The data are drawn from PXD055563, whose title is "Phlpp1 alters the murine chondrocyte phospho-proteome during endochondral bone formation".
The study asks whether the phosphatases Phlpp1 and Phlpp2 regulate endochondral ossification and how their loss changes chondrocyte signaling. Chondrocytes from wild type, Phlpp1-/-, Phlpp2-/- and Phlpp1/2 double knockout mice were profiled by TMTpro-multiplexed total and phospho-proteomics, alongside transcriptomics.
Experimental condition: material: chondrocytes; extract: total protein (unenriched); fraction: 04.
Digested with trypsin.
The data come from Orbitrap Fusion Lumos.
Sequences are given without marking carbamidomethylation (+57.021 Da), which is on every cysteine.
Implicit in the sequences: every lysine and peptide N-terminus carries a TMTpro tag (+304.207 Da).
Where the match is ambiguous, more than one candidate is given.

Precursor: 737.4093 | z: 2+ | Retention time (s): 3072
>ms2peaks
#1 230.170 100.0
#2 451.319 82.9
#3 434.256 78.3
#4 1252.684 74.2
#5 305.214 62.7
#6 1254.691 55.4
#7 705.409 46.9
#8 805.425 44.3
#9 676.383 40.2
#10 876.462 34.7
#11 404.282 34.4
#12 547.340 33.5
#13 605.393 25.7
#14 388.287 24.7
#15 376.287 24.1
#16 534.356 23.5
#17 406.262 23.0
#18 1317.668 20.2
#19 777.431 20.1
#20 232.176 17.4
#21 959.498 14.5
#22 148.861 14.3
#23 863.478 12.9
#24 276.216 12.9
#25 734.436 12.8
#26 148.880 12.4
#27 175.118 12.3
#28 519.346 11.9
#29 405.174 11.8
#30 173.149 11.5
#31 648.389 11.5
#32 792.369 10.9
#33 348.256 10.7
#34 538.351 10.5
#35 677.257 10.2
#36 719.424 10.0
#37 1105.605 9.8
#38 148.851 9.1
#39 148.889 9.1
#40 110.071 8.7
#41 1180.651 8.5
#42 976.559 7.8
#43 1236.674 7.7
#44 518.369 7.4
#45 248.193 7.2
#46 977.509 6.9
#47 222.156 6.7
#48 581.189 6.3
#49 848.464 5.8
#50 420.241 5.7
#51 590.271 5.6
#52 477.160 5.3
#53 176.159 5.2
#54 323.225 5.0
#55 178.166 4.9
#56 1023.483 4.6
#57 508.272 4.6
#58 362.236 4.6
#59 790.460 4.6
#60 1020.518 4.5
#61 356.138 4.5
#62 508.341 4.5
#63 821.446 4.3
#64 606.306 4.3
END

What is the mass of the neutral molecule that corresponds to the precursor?
The neutral mass is 1472.804 Da, from (m/z − 1.00728) × 2.

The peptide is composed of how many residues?
Residue count: 7.

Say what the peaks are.
- 451.319: y1
- 434.256: b1
- 305.214: whole tag
- 705.409: p-CH4SO++
- 805.425: b4
- 676.383: b3
- 876.462: b5
- 547.340: b2
- 605.393: y3-CH4SO
- 534.356: y2-CH4SO
- 406.262: a1
- 777.431: a4
- 959.498: b6-CH4SO
- 863.478: y5-CH4SO
- 734.436: y4-CH4SO
- 519.346: a2
- 648.389: a3
- 976.559: y6-CH4SO
- 848.464: a5

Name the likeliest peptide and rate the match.
EIEEAM[Oxidation]K (confidence 99%)

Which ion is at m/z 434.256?
The m/z 434.256 peak is b1, meaning the first residue (E), charge 1+.

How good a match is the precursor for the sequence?
Theory gives m/z 737.4094; the error is then -0.1 ppm.

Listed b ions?
b1, b2, b3, b4 and b5.

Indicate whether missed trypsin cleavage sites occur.
It has none.